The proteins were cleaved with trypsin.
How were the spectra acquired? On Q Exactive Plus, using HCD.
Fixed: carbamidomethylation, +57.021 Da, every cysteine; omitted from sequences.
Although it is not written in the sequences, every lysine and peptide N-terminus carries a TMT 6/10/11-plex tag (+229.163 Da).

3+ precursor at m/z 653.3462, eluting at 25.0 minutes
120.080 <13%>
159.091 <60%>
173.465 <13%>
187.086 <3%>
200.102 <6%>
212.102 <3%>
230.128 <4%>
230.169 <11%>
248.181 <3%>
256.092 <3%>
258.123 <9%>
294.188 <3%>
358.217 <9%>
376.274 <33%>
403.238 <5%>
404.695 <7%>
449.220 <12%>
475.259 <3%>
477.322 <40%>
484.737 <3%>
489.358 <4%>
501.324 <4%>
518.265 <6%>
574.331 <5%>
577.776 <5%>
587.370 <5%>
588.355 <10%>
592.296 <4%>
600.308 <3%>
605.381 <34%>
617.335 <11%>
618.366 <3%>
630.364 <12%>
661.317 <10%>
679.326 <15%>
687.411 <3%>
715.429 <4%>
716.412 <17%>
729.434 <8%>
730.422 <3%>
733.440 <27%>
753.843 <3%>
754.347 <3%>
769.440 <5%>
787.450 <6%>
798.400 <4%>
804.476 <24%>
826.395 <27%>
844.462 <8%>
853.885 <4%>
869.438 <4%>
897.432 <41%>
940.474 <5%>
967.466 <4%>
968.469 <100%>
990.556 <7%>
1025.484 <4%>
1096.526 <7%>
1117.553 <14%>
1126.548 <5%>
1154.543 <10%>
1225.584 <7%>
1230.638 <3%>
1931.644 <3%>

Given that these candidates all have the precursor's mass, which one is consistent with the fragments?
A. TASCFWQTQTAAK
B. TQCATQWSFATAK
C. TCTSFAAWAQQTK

C, TCTSFAAWAQQTK.

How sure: 99%
Assigned peaks: 376.27 y1+; 477.32 y2+; 605.38 y3+; 733.44 y4+; 804.48 y5+; 990.56 y6+; 592.30 b3+; 679.33 b4+; 826.40 b5+; 897.43 b6+; 968.47 b7+; 1154.54 b8+; 1225.58 b9+; 587.37 y3-H2O+; 588.36 y3-NH3+; 294.19 y3-H2O++; 715.43 y4-H2O+; 716.41 y4-NH3+; 358.22 y4-H2O++; 787.45 y5-NH3+; 661.32 b4-H2O+; 798.40 a5+; 869.44 a6+; 940.47 a7+; 1126.55 a8+; 200.10 int. AQ; 230.13 int. AW-CO; 258.12 int. AW; 120.08 F immonium; 159.09 W immonium; 230.17 tag ion